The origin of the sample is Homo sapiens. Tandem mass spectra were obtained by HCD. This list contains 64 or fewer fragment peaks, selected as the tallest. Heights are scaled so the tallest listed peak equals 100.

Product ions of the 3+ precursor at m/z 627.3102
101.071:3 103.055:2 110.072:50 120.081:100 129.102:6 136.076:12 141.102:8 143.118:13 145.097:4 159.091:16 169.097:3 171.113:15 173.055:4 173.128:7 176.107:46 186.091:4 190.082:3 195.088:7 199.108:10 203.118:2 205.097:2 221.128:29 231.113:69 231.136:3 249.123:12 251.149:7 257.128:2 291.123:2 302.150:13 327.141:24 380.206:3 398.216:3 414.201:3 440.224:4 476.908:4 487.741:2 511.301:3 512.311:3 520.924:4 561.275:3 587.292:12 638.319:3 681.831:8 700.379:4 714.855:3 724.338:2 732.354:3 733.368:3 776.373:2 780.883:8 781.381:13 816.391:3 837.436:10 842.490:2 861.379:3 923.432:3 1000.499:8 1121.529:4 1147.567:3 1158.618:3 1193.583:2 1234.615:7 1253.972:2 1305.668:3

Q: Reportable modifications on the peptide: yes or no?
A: No modification to report.

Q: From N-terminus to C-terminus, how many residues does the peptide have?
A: 16 residues.

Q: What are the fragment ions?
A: y2 = 190.082, y3 = 327.141, y4 = 440.224, y5 = 587.292, y6 = 700.379, y7 = 837.436, y8 = 1000.499, y9 = 1147.567, y10(2+) = 638.319, y11(2+) = 681.831, y12(2+) = 732.354, y13(2+) = 780.883, y13(3+) = 520.924, b2 = 249.123, y2-NH3 = 173.055, b2-H2O = 231.113, b3-H2O = 302.150, a2 = 221.128, int AP-CO = 141.102, int AP = 169.097, int PT-CO = 171.113, int HG = 195.088, int PT = 199.108, int HL = 251.149, int HLF = 398.216, int PTSQ = 414.201, int HLFL = 511.301, imm. Q = 101.071, imm. H = 110.072, imm. F = 120.081, imm. Y = 136.076, y13(2+)+i = 781.381

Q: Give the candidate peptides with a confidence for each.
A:
#1 FTAPTSQFYHLFLHGN - 0.99